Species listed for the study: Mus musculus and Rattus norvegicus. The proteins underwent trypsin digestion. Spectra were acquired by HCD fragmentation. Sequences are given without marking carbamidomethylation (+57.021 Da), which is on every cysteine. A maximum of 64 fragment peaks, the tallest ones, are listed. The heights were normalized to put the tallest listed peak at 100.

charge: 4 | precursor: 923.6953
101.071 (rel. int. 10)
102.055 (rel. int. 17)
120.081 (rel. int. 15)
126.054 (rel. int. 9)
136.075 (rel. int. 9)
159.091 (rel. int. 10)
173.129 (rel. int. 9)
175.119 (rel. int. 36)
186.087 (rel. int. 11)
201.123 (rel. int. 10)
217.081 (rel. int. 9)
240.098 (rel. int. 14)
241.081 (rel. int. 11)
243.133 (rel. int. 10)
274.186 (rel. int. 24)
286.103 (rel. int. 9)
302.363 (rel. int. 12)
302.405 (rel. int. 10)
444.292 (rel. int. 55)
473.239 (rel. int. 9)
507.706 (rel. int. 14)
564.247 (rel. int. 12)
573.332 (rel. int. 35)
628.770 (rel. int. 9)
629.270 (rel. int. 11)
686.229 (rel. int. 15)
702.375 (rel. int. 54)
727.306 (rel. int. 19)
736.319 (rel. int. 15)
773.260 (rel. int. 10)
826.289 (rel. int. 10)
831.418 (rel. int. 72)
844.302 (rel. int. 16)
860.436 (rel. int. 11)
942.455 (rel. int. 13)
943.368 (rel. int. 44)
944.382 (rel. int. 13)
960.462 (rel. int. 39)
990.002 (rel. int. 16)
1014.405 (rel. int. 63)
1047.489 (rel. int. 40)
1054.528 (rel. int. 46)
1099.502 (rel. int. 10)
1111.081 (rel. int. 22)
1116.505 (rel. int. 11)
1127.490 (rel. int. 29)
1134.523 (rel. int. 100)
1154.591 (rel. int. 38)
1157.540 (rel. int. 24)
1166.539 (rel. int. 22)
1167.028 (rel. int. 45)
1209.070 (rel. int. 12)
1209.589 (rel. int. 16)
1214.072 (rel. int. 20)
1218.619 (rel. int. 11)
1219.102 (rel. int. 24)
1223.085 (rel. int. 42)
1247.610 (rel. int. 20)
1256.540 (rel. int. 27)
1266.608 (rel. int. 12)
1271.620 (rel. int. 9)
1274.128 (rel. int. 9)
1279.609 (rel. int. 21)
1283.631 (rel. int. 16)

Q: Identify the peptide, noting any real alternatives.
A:
1) DSCWHSAVALEQSIEFIRDSLISSEEEEGLVR, 99%

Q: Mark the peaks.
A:
mz,ion
175.119,y1
274.186,y2
444.292,y4
573.332,y5
702.375,y6
831.418,y7
960.462,y8
1047.489,y9
1134.523,y10
1247.610,y11
990.002,y17++
1054.528,y18++
1111.081,y19++
1154.591,y20++
1218.619,y21++
686.229,b5
773.260,b6
844.302,b7
943.368,b8
1014.405,b9
507.706,b9++
1127.490,b10
564.247,b10++
1256.540,b11
628.770,b11++
736.319,b13++
1166.539,b20++
1223.085,b21++
1279.609,b22++
942.455,y8-H2O
1116.505,y10-H2O
1274.128,y22-H2O++
826.289,b7-H2O
727.306,b13-H2O++
1157.540,b20-H2O++
1214.072,b21-H2O++
1099.502,a10
173.129,SI-CO internal
201.123,SI internal
217.081,SE internal
243.133,LE internal
101.071,imm. Q
102.055,imm. E
120.081,imm. F
159.091,imm. W
629.270,b11++ isotope
944.382,b8 isotope
1167.028,b20++ isotope
1219.102,y21++ isotope

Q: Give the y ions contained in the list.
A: y1, y2, y4, y5, y6, y7, y8, y9, y10, y11, y17, y18, y19, y20 and y21.

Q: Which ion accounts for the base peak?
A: m/z 1134.523 represents y10, namely the last 10 residues (SSEEEEGLVR), charge 1+.

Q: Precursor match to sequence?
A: The expected m/z is 923.6941, making the error +1.3 ppm.

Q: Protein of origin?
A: Metabotropic glutamate receptor 5 (Grm5, Q3UVX5, Mus musculus), residues 97 to 128 (shared; other genes: 1).